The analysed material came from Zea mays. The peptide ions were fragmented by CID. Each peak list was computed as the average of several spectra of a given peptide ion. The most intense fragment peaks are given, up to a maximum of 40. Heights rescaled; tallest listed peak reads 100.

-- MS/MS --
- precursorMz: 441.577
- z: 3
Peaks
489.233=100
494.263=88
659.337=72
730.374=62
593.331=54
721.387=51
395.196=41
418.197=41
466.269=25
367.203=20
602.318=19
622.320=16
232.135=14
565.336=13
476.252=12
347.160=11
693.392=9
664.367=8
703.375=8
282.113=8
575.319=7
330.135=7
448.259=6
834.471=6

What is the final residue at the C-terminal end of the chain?
Arginine [R].

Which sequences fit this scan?
HSGLVVAGLAADGR
Confidence in the match: almost certain

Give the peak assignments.
| m/z | ion |
|---|---|
| 489.23 | y5 |
| 494.26 | b5 |
| 659.34 | y7 |
| 730.37 | y8 |
| 593.33 | b6 |
| 721.39 | b8 |
| 395.20 | b4 |
| 418.20 | y4 |
| 466.27 | a5 |
| 367.20 | a4 |
| 602.32 | y6 |
| 232.14 | y2 |
| 565.34 | a6 |
| 476.25 | b5-H2O |
| 347.16 | y3 |
| 693.39 | a8 |
| 664.37 | b7 |
| 703.38 | b8-H2O |
| 282.11 | b3 |
| 575.32 | b6-H2O |
| 330.14 | y3-NH3 |
| 834.47 | b9 |

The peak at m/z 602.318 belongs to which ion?
The peak at m/z 602.318 belongs to y6, i.e. the last 6 residues (LAADGR), charge 1+.

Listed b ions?
b3, b4, b5, b6, b7, b8 and b9.